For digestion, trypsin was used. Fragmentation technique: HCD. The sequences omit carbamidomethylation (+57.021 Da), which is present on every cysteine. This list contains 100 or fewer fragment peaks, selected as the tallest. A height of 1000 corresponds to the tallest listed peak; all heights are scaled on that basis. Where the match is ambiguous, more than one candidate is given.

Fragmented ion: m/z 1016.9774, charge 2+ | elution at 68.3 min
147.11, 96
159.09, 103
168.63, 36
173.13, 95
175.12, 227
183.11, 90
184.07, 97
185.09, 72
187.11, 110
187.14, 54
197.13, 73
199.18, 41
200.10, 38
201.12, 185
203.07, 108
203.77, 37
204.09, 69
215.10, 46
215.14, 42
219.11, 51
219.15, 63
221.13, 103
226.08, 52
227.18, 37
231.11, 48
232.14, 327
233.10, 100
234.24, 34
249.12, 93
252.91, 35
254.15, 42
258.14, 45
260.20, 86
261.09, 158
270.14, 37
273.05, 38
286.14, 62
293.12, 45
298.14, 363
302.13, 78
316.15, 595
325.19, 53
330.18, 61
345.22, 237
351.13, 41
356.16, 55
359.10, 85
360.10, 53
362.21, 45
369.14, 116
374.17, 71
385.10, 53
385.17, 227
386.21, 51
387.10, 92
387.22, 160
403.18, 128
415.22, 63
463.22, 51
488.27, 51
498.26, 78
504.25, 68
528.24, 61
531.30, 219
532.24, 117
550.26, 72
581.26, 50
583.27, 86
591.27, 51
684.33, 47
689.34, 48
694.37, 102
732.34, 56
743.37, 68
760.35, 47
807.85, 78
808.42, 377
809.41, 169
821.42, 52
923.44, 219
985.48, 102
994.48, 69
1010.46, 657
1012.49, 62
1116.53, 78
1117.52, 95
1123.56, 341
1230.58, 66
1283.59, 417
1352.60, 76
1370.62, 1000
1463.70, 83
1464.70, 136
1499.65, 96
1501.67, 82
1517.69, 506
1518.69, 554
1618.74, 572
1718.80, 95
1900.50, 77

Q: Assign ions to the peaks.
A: 175.12 -> y1+ +R; 232.14 -> y2+ +G; 345.22 -> y3+ +L; 531.30 -> y4+ +W; 694.37 -> y5+ +Y; 808.42 -> y6+ +N; 923.44 -> y7+ +D; 1010.46 -> y8+ +S; 1123.56 -> y9+ +I; 1283.59 -> y10+ +C; 1370.62 -> y11+ +S; 1517.69 -> y12+ +F; 1618.74 -> y13+ +T; 201.12 -> b2+ +IS; 316.15 -> b3+ +D; 415.22 -> b4+ +V; 1352.60 -> y11-H2O+; 183.11 -> b2-H2O+; 298.14 -> b3-H2O+; 498.26 -> b5-H2O+; 173.13 -> a2+; 387.22 -> a4+; 187.11 -> int(DV-CO); 203.07 -> int(SD); 215.10 -> int(DV); 221.13 -> int(TF-CO); 231.11 -> int(TF-H2O); 249.12 -> int(TF); 302.13 -> int(SDV); 403.18 -> int(SDVT); 463.22 -> int(DVTF); 159.09 -> immonium W; 1518.69 -> y12+ 13C

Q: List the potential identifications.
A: ISDVTFSCISDNYWLGR
Reliability: 0.99

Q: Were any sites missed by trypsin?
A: No missed cleavages.